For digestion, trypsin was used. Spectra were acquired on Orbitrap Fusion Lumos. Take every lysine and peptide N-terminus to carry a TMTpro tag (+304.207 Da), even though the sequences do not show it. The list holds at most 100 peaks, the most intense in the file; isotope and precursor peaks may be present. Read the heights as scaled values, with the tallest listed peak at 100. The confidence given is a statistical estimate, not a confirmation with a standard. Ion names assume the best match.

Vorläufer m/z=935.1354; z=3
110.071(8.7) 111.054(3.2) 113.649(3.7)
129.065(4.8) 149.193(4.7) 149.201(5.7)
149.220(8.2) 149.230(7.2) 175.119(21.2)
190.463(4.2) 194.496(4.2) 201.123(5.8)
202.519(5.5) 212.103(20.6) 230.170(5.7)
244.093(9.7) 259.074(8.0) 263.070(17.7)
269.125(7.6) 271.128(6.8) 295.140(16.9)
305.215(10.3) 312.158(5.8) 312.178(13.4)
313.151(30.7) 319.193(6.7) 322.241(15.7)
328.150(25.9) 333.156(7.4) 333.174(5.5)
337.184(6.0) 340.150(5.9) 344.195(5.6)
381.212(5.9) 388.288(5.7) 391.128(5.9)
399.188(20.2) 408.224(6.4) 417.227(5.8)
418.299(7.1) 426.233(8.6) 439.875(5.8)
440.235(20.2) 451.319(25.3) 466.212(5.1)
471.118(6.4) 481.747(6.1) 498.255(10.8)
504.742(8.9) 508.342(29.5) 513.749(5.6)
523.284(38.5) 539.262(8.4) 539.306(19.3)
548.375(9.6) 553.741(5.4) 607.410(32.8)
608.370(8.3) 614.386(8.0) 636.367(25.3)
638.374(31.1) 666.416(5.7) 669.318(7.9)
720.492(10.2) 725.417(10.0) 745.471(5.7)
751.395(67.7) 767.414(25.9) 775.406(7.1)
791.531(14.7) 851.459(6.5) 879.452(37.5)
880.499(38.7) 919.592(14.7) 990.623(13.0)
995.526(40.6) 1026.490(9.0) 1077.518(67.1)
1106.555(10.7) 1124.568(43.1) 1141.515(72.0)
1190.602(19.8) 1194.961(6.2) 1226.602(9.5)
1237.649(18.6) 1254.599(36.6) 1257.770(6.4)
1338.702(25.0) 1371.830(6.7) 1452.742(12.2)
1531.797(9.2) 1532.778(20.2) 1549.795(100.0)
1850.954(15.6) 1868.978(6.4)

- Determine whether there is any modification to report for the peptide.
  Yes. Mods: dioxidation on W1 and oxidation on M5.

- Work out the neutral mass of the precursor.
  Evaluating 3 × (m/z − 1.00728) gives 2802.384 Da.

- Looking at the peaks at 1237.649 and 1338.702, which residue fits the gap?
  A difference of 101.053 is observed; it matches threonine (T), residue mass 101.048.

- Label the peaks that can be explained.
  175.119 y1 +R, 312.178 y2 +H, 440.235 y3 +Q, 539.306 y4 +V, 638.374 y5 +V, 767.414 y6 +E, 880.499 y7 +L, 995.526 y8 +D, 1124.568 y9 +E, 1237.649 y10 +L, 1338.702 y11 +T, 1452.742 y12 +N, 1549.795 y13 +P, 775.406 y13++, 523.284 b1 +W[+31.9898], 636.367 b2 +L, 751.395 b3 +D, 879.452 b4 +Q, 1026.490 b5 +M[+15.9949], 1141.515 b6 +D, 1254.599 b7 +I, 1106.555 y9-H2O, 1531.797 y13-H2O, 1532.778 y13-NH3, 1077.518 b6-CH4SO, 1190.602 b7-CH4SO, 608.370 a2, 851.459 a4, 1226.602 a7, 212.103 internal PN, 244.093 internal DQ, 263.070 internal M[+15.9949]D, 295.140 internal PNT-H2O, 313.151 internal PNT, 391.128 internal DQM[+15.9949], 426.233 internal IPNT, 110.071 immonium H, 305.215 whole tag

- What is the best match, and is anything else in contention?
  W[+31.9898]LDQM[+15.9949]DIPNTLEDLEVVQHR
ID confidence: highly likely